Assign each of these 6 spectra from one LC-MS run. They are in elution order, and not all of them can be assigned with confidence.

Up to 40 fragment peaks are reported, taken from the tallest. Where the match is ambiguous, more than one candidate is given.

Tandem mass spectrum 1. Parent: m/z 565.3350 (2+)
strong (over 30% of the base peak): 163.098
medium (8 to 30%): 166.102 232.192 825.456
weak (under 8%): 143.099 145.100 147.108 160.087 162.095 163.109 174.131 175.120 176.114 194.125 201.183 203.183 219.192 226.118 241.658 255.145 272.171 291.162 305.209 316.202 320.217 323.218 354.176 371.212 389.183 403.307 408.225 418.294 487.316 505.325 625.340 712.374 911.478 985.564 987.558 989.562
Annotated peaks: 175.120 y1, 272.171 y2, 625.340 y5, 712.374 y6, 418.294 b1, 505.325 b2, 255.145 y2-NH3, 487.316 b2-H2O
Top hit: (itraq8)-LSPQQPR [good]
Backbone bonds with an ion: 4 of 6
Measured neutral mass: 1128.655 Da

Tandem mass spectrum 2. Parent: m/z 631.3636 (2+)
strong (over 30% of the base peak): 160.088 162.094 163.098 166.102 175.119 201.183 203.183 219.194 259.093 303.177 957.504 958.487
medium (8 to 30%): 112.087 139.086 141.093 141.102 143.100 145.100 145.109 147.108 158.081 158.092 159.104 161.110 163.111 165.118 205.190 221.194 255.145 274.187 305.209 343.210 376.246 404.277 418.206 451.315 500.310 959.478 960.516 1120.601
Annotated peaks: 175.119 y1, 418.206 y4, 376.246 b1, 158.092 y1-NH3, 112.087 immonium R-NH3
Top hit: (itraq8)-ANQIIAGDR [fair]
Measured neutral mass: 1260.713 Da

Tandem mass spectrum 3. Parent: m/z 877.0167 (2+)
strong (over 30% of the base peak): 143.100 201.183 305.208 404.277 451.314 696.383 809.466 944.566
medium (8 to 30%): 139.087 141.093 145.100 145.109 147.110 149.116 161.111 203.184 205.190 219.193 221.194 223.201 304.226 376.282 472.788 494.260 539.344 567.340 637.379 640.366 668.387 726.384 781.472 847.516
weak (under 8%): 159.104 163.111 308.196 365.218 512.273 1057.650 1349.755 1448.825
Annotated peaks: 451.314 y1, 637.379 y3, 847.516 y5, 944.566 y6, 472.788 y6++, 1057.650 y7, 1349.755 y9, 404.277 b1, 567.340 b2, 696.383 b3, 809.466 b4, 376.282 a1, 539.344 a2, 668.387 a3, 781.472 a4, 308.196 internal LPP, 365.218 internal PPLG, 494.260 internal PPLGE, 305.208 tag ion
Top hit: (itraq8)-VYELPPLGEK(itraq8) [firm]
Backbone bonds with an ion: 7 of 9
Measured neutral mass: 1752.019 Da

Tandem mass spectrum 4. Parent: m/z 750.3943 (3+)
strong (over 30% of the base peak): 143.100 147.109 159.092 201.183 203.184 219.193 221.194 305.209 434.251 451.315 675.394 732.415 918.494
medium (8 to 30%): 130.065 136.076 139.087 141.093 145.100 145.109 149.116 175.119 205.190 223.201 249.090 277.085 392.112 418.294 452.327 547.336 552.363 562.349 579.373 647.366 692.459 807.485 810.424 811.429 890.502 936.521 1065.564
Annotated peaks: 451.315 y1, 579.373 y2, 692.459 y3, 807.485 y4, 936.521 y5, 434.251 b1, 547.336 b2, 675.394 b3, 732.415 b4, 918.494 b5, 1065.564 b6, 562.349 y2-NH3, 890.502 a5, 249.090 internal TM(ox), 277.085 internal M(ox)E, 392.112 internal M(ox)ED, 159.092 immonium W, 305.209 tag ion
Top hit: (itraq8)-ELQGWFTM(ox)EDLQK(itraq8) [firm]
Backbone bonds with an ion: 11 of 12
Measured neutral mass: 2248.161 Da

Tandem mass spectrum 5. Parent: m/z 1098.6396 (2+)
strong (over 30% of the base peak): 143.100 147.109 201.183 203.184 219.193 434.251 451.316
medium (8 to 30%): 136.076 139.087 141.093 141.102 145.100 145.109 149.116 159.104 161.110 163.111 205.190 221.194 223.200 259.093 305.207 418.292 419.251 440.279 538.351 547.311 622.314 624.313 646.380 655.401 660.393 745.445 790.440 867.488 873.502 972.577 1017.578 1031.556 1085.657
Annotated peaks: 451.316 y1, 655.401 y3, 867.488 y5, 419.251 b2, 646.380 b4, 745.445 b5, 873.502 b7, 972.577 b8, 1085.657 b9
Top hit: (itraq8)-GGLNVGAVLMLPDGFK(itraq8) [firm]
Backbone bonds with an ion: 9 of 15
Measured neutral mass: 2195.265 Da

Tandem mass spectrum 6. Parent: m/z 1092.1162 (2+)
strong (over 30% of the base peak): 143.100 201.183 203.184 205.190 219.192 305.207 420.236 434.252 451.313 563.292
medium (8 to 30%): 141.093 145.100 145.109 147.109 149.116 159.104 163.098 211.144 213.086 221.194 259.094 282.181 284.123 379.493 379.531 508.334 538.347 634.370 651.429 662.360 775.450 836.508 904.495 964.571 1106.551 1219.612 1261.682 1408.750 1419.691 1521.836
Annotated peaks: 451.313 y1, 538.347 y2, 651.429 y3, 1408.750 y10, 1521.836 y11, 434.252 b1, 563.292 b2, 662.360 b3, 775.450 b4, 904.495 b5, 1106.551 b7, 1219.612 b8, 1419.691 b10, 634.370 a3
Top hit: (itraq8)-EEVLESDIAEIISK(itraq8) [firm]
Backbone bonds with an ion: 11 of 13
Measured neutral mass: 2182.218 Da

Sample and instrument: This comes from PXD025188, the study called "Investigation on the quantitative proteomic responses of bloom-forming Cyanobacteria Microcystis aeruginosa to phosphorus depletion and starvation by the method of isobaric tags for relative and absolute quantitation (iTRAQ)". The biological source of the sample is Microcystis aeruginosa. Experimental condition: strain: FACHB-905; material: cells; medium: BG-11 with varied phosphorus; time: 7 days; mixed conditions: phosphorus 5.4 mg/L (2 replicates), 0.054 mg/L (3 replicates), 0 mg/L (3 replicates); fraction: SCX fraction 5. The proteins were cleaved with trypsin. Fragmentation was carried out by HCD, with Q Exactive HF as the instrument.